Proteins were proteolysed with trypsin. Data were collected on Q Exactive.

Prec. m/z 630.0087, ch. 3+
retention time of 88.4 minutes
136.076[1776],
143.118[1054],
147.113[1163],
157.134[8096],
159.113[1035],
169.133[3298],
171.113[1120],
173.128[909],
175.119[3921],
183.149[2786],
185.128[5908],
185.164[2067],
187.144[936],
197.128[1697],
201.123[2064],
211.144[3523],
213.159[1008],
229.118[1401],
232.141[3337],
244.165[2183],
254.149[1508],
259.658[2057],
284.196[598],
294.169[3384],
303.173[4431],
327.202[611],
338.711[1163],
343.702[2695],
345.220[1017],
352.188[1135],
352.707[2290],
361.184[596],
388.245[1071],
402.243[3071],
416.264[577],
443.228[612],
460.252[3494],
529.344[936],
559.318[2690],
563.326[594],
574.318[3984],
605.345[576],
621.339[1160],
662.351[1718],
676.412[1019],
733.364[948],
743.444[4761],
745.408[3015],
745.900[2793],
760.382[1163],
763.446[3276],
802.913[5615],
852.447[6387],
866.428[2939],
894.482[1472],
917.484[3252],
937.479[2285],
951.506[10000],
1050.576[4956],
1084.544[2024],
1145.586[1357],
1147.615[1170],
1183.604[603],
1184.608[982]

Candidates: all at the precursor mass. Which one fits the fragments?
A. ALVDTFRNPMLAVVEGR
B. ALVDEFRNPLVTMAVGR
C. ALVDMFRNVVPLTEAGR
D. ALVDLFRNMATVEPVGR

Choose A, ALVDTFRNPMLAVVEGR. Totals of matched b and y ions: 14 for A, 8 for B, 8 for C and 7 for D.

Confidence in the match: 99%
Fragment matches: {"a2": 157.134, "y1": 175.119, "b2": 185.128, "y2": 232.141, "b3": 284.196, "y3": 361.184, "y4-NH3": 443.228, "y4": 460.252, "y5": 559.318, "y11(2+)": 621.339, "y7": 743.444, "y13(2+)": 745.408, "y14(2+)": 802.913, "y15(2+)": 852.447, "b8": 917.484, "b10": 1145.586}
Looks chimeric with: LPVGMSLFAVAR (2+, m/z 630.86): b2 211.144, y4 416.264, y5 563.326, y6 676.412, y7 763.446, y8 894.482, y9 951.506, y10 1050.576